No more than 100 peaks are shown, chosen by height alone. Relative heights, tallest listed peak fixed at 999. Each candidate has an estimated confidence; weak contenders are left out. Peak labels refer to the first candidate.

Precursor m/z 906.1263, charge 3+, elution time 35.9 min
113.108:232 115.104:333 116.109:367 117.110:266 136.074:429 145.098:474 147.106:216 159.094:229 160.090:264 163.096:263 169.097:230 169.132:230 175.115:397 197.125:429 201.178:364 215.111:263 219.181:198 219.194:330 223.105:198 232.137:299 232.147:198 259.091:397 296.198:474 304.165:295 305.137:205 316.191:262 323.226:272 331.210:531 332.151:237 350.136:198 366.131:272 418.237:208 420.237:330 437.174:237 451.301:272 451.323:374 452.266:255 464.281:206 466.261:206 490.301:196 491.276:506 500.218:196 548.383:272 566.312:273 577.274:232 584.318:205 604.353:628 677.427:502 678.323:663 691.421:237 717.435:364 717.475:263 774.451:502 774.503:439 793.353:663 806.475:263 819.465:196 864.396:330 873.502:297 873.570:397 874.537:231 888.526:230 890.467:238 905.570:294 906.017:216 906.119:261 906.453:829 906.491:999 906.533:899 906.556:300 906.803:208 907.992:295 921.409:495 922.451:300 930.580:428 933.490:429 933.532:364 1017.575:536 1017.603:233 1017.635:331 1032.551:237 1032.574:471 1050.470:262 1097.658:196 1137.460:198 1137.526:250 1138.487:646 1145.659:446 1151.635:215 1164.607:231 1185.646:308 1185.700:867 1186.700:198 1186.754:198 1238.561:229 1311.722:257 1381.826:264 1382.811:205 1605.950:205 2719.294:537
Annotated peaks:
| m/z | ion |
|---|---|
| 232.137 | y2 +GR |
| 331.210 | y3 +V |
| 577.274 | y5 +MD |
| 678.323 | y6 +T |
| 793.353 | y7 +N[Deamidated] |
| 864.396 | y8 +A |
| 921.409 | y9 +G |
| 1050.470 | y10 +E |
| 922.451 | y19++ |
| 420.237 | b1 +[iTRAQ8plex]-D |
| 491.276 | b2 +A |
| 604.353 | b3 +I |
| 717.435 | b4 +L |
| 774.451 | b5 +G |
| 1017.575 | b8 +VGS |
| 1185.700 | b10 +PA |
| 1381.826 | b12 +PV |
| 215.111 | y2-NH3 |
| 296.198 | internal-PVV |
| 113.108 | tag reporter |
| 115.104 | tag reporter |
| 116.109 | tag reporter |
| 117.110 | tag reporter |
| 1186.700 | b10 isotope |
Top candidate: [iTRAQ8plex]-DAILGVGSPAPVVVSEGAN[Deamidated]TMDVGR 0.99
Mods: an iTRAQ 8-plex tag on the N-terminus and deamidation on N19; Elemental formula: C109[13C]7H194N31[15N]O40S; Error: -17.9 ppm; Explained intensity: 29%; Cleavages seen: 17 of 24; Measured neutral mass: 2715.357 Da; Order not fixed by the main ion series: G7-S8, P9-A10, P11-V12, V13-S15, M21-D22, G24-R25

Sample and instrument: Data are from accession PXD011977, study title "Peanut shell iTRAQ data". The analysed material came from Arachis hypogaea. The sample: run type: fraction series; material: shell; extract: high-pH reversed-phase peptide fraction; itraq channels: mixed treatment conditions. Proteolytic enzyme: trypsin. Instrument of acquisition: TripleTOF 5600.